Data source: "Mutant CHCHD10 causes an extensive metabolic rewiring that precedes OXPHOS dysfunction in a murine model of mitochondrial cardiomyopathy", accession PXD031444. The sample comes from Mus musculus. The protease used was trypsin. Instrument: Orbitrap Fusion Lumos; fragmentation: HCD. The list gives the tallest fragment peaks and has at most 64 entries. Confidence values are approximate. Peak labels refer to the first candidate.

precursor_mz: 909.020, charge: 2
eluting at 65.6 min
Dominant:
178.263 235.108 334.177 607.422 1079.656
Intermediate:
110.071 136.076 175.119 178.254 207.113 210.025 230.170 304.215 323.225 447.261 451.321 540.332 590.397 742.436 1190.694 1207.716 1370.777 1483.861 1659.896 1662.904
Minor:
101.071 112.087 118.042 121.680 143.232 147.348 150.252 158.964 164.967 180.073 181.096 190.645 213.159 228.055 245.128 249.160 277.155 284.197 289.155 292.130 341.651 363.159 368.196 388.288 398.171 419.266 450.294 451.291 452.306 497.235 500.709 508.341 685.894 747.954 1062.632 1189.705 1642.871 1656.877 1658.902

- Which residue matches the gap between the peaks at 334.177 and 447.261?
  Spacing 113.084 -> leucine or isoleucine (L/I), residue mass 113.084.

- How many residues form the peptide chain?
  12 residues in total.

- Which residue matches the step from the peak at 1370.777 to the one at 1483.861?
  Gap: 113.084 | Match: leucine or isoleucine (L/I) | Residue mass: 113.084

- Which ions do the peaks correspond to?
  [(175.119, "y1"), (607.422, "y2"), (1079.656, "y6"), (540.332, "y6++"), (1207.716, "y7"), (1370.777, "y8"), (685.894, "y8++"), (1483.861, "y9"), (742.436, "y9++"), (235.108, "b2"), (334.177, "b3"), (447.261, "b4"), (590.397, "y2-NH3"), (1062.632, "y6-NH3"), (1189.705, "y7-H2O"), (1190.694, "y7-NH3"), (207.113, "a2"), (419.266, "a4"), (213.159, "int VL"), (249.160, "int LY-CO"), (277.155, "int LY"), (284.197, "int AVL"), (292.130, "int YQ"), (101.071, "Q immonium"), (112.087, "R-NH3 immonium"), (136.076, "Y immonium")]

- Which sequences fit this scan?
  YAVLYQPLFDK[TMTpro]R 0.99

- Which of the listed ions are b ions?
  b2, b3 and b4.